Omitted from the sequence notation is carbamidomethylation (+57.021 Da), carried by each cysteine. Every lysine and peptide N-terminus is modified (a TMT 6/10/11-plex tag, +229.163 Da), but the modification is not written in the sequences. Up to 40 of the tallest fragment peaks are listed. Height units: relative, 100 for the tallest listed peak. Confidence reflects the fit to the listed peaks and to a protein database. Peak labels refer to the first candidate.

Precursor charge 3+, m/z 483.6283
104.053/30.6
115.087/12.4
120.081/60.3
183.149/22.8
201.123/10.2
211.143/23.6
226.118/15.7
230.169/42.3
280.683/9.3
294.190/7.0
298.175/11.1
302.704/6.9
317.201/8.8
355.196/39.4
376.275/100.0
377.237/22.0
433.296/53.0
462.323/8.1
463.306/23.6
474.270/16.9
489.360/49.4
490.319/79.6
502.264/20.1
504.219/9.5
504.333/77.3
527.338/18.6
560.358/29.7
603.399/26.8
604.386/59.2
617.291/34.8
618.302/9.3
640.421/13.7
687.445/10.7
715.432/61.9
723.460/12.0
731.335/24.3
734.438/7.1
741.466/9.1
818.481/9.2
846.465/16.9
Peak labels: y1+ +K 376.275 | y2+ +G 433.296 | y3+ +A 504.333 | y4+ +V 603.399 | y5+ +M 734.438 | b1+ +F 377.237 | b2+ +I 490.319 | b4+ +PQ 715.432 | b5+ +M 846.465 | a2+ 462.323 | a5+ 818.481 | internal IP-CO 183.149 | internal IP 211.143 | internal PQ 226.118 | immonium M 104.053 | immonium F 120.081 | whole tag 230.169
Hits: {"FIPQMVAGK": "confident"}
Theoretical neutral mass: 1447.8627 Da
Bond coverage: 7 of 8
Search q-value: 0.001
Precursor neutral mass: 1447.863 Da

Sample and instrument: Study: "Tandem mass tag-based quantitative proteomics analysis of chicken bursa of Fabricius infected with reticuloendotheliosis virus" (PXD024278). Sample organism: Gallus gallus. Experimental condition: strain: specific-pathogen-free chicken; material: bursa of Fabricius; fraction: 8. Peptides were produced with trypsin as the protease. Data were collected with HCD fragmentation on Q Exactive Plus.